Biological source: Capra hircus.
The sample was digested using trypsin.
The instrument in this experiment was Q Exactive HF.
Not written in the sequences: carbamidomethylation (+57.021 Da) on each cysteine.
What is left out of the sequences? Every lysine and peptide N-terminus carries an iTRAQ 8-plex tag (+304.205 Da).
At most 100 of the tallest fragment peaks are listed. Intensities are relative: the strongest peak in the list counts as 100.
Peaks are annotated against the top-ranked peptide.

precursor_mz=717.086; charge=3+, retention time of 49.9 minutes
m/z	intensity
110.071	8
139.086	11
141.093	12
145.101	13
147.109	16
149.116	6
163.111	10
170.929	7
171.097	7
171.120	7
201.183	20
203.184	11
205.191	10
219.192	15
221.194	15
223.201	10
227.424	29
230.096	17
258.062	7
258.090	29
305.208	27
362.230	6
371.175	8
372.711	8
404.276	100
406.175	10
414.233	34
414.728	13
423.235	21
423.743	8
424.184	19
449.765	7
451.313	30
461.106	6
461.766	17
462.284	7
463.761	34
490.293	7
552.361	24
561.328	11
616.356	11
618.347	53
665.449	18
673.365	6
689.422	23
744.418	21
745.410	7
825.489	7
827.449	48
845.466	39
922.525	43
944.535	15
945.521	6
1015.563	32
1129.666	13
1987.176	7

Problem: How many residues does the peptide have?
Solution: 15 residues in total.

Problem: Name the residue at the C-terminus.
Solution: Lysine (K).

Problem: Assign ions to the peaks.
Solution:
230.096	int PC-CO
258.090	int PC
305.208	intact tag
371.175	int PCL
404.276	b1
451.313	y1
461.766	y5++
552.361	y2
616.356	b3
665.449	y3
673.365	b4
744.418	b5
825.489	y4
827.449	b6-H2O
845.466	b6
922.525	y5
944.535	b7
1015.563	b8

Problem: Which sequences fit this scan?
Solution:
- VPDGATVALVPCLTK: high